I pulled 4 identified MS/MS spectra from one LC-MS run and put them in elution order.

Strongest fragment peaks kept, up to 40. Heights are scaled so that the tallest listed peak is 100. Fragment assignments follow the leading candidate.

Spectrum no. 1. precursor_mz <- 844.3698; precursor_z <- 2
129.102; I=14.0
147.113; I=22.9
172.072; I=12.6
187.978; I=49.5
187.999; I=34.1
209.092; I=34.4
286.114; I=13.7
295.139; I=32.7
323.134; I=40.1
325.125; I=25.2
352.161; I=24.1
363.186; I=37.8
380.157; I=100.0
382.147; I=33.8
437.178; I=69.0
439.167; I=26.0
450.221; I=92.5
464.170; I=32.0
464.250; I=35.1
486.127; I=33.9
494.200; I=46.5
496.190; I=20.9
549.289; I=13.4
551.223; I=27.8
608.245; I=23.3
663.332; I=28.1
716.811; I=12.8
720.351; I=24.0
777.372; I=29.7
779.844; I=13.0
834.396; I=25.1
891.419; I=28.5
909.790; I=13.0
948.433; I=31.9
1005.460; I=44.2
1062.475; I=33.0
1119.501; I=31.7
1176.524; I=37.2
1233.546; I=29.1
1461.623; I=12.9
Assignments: {"y1 +K": 147.113, "y3 +SE": 363.186, "y4 +S": 450.221, "y5 +V": 549.289, "y7 +GG": 663.332, "y8 +G": 720.351, "y9 +G": 777.372, "y10 +G": 834.396, "y11 +G": 891.419, "y12 +G": 948.433, "y13 +G": 1005.460, "y14 +G": 1062.475, "y15 +G": 1119.501, "y16 +G": 1176.524, "y17 +G": 1233.546, "y21": 1461.623, "y22^2+ +P": 779.844, "y1-H2O": 129.102, "b2-H2O": 209.092, "b4-H2O": 323.134, "b5-H2O": 380.157, "b6-H2O": 437.178, "b7-H2O": 494.200, "b8-H2O": 551.223, "b9-H2O": 608.245, "internal-GGG": 172.072}
What it could be: {"EPGGGGGGGGGGGGGGGGVSSEK": "very strong, 99%"}

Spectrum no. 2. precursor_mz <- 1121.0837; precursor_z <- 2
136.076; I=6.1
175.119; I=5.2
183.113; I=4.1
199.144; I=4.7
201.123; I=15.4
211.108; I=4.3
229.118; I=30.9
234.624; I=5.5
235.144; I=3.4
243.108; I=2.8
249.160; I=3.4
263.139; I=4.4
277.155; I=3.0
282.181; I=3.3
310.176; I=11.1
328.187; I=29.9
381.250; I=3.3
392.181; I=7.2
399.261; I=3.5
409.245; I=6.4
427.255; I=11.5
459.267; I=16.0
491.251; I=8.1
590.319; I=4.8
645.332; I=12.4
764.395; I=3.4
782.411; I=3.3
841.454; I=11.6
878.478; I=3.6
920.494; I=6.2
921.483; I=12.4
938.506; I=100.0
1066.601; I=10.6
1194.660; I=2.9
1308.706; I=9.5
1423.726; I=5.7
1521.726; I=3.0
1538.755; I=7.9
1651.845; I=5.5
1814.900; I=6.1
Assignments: {"y1 +R": 175.119, "y4 +GLN": 459.267, "y6 +GE": 645.332, "y8 +PV": 841.454, "y9 +P": 938.506, "y10 +K": 1066.601, "y11 +Q": 1194.660, "y12 +N": 1308.706, "y13 +D": 1423.726, "y14 +D": 1538.755, "y15 +L": 1651.845, "y16 +Y": 1814.900, "b2 +EV": 229.118, "b3 +V": 328.187, "b4 +V": 427.255, "b5 +Y": 590.319, "y9-H2O": 920.494, "y9-NH3": 921.483, "y14-NH3": 1521.726, "b2-H2O": 211.108, "b3-H2O": 310.176, "b4-H2O": 409.245, "a2": 201.123, "a4": 399.261, "internal-VV": 199.144, "internal-VY-CO": 235.144, "internal-NQ": 243.108, "internal-YL-CO": 249.160, "internal-VY": 263.139, "internal-YL": 277.155, "internal-YLD": 392.181, "internal-VYLD": 491.251, "immonium Y": 136.076}
What it could be: {"EVVVYLDDNQKPPVGEGLNR": "very strong, 99%"}

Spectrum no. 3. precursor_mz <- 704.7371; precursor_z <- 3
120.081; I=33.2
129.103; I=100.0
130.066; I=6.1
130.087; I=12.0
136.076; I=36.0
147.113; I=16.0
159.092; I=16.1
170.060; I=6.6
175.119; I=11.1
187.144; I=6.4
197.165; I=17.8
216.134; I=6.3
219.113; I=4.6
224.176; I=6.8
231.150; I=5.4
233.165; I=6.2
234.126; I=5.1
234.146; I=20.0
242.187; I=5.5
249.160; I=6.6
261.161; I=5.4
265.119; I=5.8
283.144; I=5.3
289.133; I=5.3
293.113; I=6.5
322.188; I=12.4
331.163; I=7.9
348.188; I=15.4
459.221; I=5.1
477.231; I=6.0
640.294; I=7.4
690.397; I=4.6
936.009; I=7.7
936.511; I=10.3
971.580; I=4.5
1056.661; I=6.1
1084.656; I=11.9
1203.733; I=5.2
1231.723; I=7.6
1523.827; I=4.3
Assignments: {"y1 +K": 147.113, "y2 +S": 234.146, "y3 +N": 348.188, "y4 +E": 477.231, "y5 +Y": 640.294, "y16^2+": 936.009, "b2 +KI": 242.187, "y1-H2O": 129.103, "y1-NH3": 130.087, "y2-H2O": 216.134, "y3-NH3": 331.163, "y4-H2O": 459.221, "b2-H2O": 224.176, "immonium F": 120.081, "immonium Y": 136.076, "y16^2+ isotope": 936.511}
What it could be: {"KIFATLTRPLALFYENSK": "strong, 90%"}

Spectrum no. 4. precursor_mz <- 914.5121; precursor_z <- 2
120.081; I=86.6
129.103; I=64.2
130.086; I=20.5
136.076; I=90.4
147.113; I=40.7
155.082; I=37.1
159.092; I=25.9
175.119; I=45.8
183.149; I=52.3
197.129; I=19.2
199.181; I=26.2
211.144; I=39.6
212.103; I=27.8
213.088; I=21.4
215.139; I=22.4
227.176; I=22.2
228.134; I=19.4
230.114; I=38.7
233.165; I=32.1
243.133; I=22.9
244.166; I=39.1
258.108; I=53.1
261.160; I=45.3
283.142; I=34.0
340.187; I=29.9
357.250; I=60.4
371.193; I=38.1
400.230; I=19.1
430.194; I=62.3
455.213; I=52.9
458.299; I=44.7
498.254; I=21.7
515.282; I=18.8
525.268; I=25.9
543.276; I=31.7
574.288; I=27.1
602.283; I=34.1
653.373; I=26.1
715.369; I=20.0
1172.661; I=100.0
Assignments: {"y1 +K": 147.113, "y3 +PL": 357.250, "y4 +T": 458.299, "y10": 1172.661, "b4": 430.194, "b5 +L": 543.276, "y1-H2O": 129.103, "y1-NH3": 130.086, "b2-H2O": 155.082, "b3-H2O": 283.142, "b5-H2O": 525.268, "a5": 515.282, "internal-PIE": 340.187, "internal-QEL": 371.193, "internal-PIED": 455.213, "internal-PIEDF": 602.283, "internal-PIEDFI": 715.369, "immonium F": 120.081}
What it could be: {"ATQELIPIEDFITPLK": "strong, 90%"}

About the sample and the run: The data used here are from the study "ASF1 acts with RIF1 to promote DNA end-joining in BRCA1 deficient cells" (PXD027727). The origin of the sample is Homo sapiens. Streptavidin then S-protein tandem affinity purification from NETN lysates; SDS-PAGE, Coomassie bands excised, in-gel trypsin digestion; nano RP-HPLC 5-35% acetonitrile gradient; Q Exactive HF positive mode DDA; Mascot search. Recorded for this sample: strain: HEK293T; material: cells; genotype: overexpression of SFB-tagged ASF1A; treatment: bait: SFB-ASF1A; extract: tandem affinity purification. The digest was prepared with trypsin. Instrument: Q Exactive HF; fragmentation: HCD.